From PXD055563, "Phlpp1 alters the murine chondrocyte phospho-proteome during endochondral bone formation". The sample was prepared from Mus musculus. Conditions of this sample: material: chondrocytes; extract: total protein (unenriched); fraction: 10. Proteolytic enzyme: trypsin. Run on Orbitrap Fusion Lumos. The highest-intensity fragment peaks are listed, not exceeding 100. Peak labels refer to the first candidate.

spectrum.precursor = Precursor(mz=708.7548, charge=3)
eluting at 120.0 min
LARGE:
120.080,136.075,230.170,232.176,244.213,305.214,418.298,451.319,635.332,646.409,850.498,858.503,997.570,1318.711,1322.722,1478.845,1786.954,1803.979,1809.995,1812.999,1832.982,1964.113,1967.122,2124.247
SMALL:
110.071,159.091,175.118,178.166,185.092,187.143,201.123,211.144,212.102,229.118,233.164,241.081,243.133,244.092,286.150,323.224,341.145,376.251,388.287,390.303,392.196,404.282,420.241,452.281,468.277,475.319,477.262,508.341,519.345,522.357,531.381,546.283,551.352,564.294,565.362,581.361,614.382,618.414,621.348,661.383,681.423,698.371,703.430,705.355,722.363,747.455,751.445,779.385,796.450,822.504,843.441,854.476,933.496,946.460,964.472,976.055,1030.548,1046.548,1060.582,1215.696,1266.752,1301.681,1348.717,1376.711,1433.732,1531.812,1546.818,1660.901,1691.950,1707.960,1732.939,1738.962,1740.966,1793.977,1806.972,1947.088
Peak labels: y1 451.319, y2 614.382, y4 858.503, y9 1478.845, b1 418.298, b2 531.381, b3 646.409, b4 703.430, b5 850.498, b6 997.570, b8 1266.752, a1 390.303, a3 618.414, a5 822.504, prec 2124.247, RPFY internal 564.294, Imm-F 120.080, Imm-Y 136.075, cleaved tag 305.214
Interpretation: (tmtpro)-LLDGFFIRPFYK(tmtpro)
Confidence: 99%
Could also be: none in contention
Calculated mass: 2123.2429 Da | Precursor mass error: -0.1 ppm | Intensity explained: 30% | Order not shown by the fragments: I7-R8, P9-F10